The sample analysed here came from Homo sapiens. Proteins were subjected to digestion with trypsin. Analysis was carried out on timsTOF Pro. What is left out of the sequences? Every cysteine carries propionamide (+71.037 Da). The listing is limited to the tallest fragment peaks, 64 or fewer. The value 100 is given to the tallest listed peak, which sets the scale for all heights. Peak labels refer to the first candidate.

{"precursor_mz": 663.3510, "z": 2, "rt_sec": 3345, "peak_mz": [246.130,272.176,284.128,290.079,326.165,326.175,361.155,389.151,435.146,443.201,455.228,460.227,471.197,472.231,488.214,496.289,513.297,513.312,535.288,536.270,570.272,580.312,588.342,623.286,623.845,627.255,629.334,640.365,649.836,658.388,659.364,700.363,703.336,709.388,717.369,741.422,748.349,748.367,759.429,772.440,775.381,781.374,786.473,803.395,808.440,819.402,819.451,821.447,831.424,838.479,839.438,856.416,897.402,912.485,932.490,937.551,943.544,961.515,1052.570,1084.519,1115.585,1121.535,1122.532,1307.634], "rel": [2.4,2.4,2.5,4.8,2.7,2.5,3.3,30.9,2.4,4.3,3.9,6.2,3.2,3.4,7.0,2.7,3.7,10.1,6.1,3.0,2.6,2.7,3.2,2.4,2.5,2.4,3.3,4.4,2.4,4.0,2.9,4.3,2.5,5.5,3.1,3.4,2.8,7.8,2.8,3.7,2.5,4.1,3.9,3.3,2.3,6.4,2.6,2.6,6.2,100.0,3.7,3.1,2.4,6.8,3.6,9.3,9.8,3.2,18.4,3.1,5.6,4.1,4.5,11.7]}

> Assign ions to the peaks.
y2 +PR 272.176, y4 +QL 513.312, y6 +LD 741.422, y7 +P 838.479, y8 +V 937.551, y9 +D 1052.570, b3 +VCD 389.151, b4 +V 488.214, y4-17 496.289, y7-17 821.447, a2 246.130, a3 361.155, internal CD 290.079

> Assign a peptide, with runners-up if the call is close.
#1 VCDVPLDQLPR [confident]

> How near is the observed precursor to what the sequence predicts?
Calc. m/z 663.3477, error +4.9 ppm.